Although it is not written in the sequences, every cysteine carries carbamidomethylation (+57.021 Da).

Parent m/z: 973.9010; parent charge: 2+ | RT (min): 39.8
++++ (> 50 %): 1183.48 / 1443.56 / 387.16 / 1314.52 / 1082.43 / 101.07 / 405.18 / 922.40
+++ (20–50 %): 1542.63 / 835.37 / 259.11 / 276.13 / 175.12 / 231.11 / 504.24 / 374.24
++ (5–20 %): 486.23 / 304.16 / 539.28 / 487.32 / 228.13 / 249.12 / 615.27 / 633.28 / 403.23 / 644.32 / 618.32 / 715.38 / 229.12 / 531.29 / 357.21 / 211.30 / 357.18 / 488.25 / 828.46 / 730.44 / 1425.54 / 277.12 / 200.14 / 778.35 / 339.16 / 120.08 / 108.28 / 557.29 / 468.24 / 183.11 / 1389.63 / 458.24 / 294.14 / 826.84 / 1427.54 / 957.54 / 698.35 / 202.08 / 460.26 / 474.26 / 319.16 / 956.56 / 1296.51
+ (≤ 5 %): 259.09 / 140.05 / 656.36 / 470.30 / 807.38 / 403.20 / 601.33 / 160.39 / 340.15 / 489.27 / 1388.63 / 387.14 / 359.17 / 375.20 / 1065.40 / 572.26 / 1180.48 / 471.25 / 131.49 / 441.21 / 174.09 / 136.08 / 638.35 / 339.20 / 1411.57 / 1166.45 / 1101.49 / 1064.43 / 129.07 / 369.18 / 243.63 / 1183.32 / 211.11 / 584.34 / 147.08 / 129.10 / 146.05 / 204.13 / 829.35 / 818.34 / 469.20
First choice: EFQVEMTCSGCSGAVER
Match confidence: very strong
Lower-ranked matches: none
Mods: only the fixed ones
Calculated monoisotopic mass: 1945.7968 Da
Matched intensity: 73%
Protein: Copper transport protein ATOX1 (LOC116308773, A0A6P8J5W7)
Measured neutral mass: 1945.787 Da
Assigned peaks: y11 (1183.48), y13 (1443.56), b3-H2O (387.16), y12 (1314.52), y10 (1082.43), Q immonium (101.07), b3 (405.18), y9 (922.40), y14 (1542.63), y8 (835.37), b2-H2O (259.11), int(FQ) (276.13), y1 (175.12), b4 (504.24), b4-H2O (486.23), y2 (304.16), int(QV) (228.13), a2 (249.12), b5-H2O (615.27), b5 (633.28), y3 (403.23), y6 (618.32), int(VE) (229.12), y5 (531.29), int(QVE) (357.18), y13-H2O (1425.54), b2 (277.12), int(QV-CO) (200.14), y7 (778.35), int(QVE-H2O) (339.16), F immonium (120.08), y15-H2O^2 (826.84), y4 (474.26), y12-H2O (1296.51), int(FQV) (375.20), y10-NH3 (1065.40), y11-NH3 (1166.45), y10-H2O (1064.43), int(GA) (129.07), int(VE-H2O) (211.11), y8-NH3 (818.34)

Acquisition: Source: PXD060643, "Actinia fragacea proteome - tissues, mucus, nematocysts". The biological material was derived from Actinia fragacea. Sample details: extract: SDT buffer protein extract, trypsin digest. The peptides result from digestion with trypsin. Instrument: Q Exactive HF; fragmentation: HCD.